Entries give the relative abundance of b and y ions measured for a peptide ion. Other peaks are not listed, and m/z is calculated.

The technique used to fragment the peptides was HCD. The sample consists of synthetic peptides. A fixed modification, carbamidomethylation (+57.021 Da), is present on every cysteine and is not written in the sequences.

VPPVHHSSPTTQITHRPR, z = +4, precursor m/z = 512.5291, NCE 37
1) (175.119, 24.0) (y1)
2) (197.128, 21.0) (b2)
3) (272.172, 13.0) (y2)
4) (334.187, 18.0) (b6 2+)
5) (402.895, 14.0) (y10 3+)
6) (504.789, 10.0) (y8 2+)
7) (506.603, 30.0) (y13 3+)
8) (552.289, 30.0) (y14 3+)
9) (555.312, 18.0) (y9 2+)
10) (603.839, 51.0) (y10 2+)
11) (617.663, 30.0) (y16 3+)
12) (647.355, 41.0) (y11 2+)
13) (650.013, 17.0) (y17 3+)
14) (666.379, 15.0) (y5)
15) (667.367, 9.0) (b6)
16) (690.871, 100.0) (y12 2+)
17) (691.365, 78.0) (b13 2+)
18) (741.889, 11.0) (b14 2+)
19) (759.400, 95.0) (y13 2+)
20) (827.930, 23.0) (y14 2+)

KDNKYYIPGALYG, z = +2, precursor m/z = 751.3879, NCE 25
1) (239.103, 44.3) (y2)
2) (244.129, 3.3) (b2)
3) (352.187, 9.8) (y3)
4) (486.267, 8.2) (b4)
5) (575.798, 72.1) (b10 2+)
6) (577.298, 100.0) (y6)
7) (632.340, 96.7) (b11 2+)
8) (649.330, 4.9) (b5)
9) (690.382, 9.8) (y7)
10) (713.872, 47.5) (b12 2+)
11) (812.394, 11.5) (b6)
12) (925.478, 83.6) (b7)
13) (1022.531, 1.6) (b8)
14) (1079.552, 3.3) (b9)
15) (1150.589, 19.7) (b10)
16) (1263.673, 21.3) (b11)

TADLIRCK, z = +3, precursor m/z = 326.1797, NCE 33
1) (147.113, 37.0) (y1)
2) (173.092, 8.0) (b2)
3) (288.668, 9.0) (y4 2+)
4) (307.143, 18.0) (y2)
5) (345.210, 27.0) (y5 2+)
6) (402.723, 21.0) (y6 2+)
7) (438.242, 5.0) (y7 2+)
8) (463.245, 50.0) (y3)
9) (576.329, 100.0) (y4)
10) (689.413, 43.0) (y5)
11) (804.440, 20.0) (y6)

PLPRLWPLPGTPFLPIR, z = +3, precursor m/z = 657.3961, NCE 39
1) (175.119, 30.0) (y1)
2) (211.144, 42.0) (b2)
3) (232.653, 2.0) (b4 2+)
4) (288.203, 2.0) (y2)
5) (289.195, 2.0) (b5 2+)
6) (308.197, 3.0) (b3)
7) (371.734, 21.0) (y6 2+)
8) (382.234, 23.0) (b6 2+)
9) (385.256, 53.0) (y3)
10) (422.258, 2.0) (y7 2+)
11) (430.761, 50.0) (b7 2+)
12) (464.298, 15.0) (b4)
13) (498.340, 35.0) (y4)
14) (577.382, 16.0) (b5)
15) (645.408, 36.0) (y5)
16) (742.461, 100.0) (y6)
17) (763.461, 74.0) (b6)
18) (843.509, 8.0) (y7)
19) (860.514, 6.0) (b7)
20) (880.522, 17.0) (y15 2+)
21) (900.530, 21.0) (y8)
22) (937.064, 1.0) (y16 2+)
23) (973.598, 27.0) (b8)
24) (997.583, 85.0) (y9)
25) (1110.667, 3.0) (y10)
26) (1127.672, 2.0) (b10)
27) (1207.720, 4.0) (y11)
28) (1393.799, 1.0) (y12)

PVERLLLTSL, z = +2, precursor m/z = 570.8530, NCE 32
1) (132.102, 34.0) (y1)
2) (197.128, 16.0) (b2)
3) (219.134, 97.0) (y2)
4) (298.182, 5.0) (b5 2+)
5) (320.182, 17.0) (y3)
6) (326.171, 2.0) (b3)
7) (354.724, 40.0) (b6 2+)
8) (411.266, 36.0) (b7 2+)
9) (433.266, 4.0) (y4)
10) (461.790, 27.0) (b8 2+)
11) (482.272, 10.0) (b4)
12) (505.306, 8.0) (b9 2+)
13) (595.356, 15.0) (b5)
14) (708.440, 75.0) (b6)
15) (815.535, 4.0) (y7)
16) (821.524, 100.0) (b7)
17) (922.572, 54.0) (b8)
18) (944.578, 30.0) (y8)
19) (1009.604, 23.0) (b9)
20) (1043.646, 16.0) (y9)

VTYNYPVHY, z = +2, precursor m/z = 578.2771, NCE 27
1) (182.081, 4.0) (y1)
2) (201.123, 58.0) (b2)
3) (319.140, 56.0) (y2)
4) (339.666, 1.0) (y5 2+)
5) (364.187, 1.0) (b3)
6) (418.208, 6.0) (y3)
7) (478.230, 20.0) (b4)
8) (515.261, 100.0) (y4)
9) (528.743, 7.0) (y8 2+)
10) (641.293, 6.0) (b5)
11) (678.325, 58.0) (y5)
12) (792.367, 66.0) (y6)
13) (955.431, 95.0) (y7)
14) (1056.479, 35.0) (y8)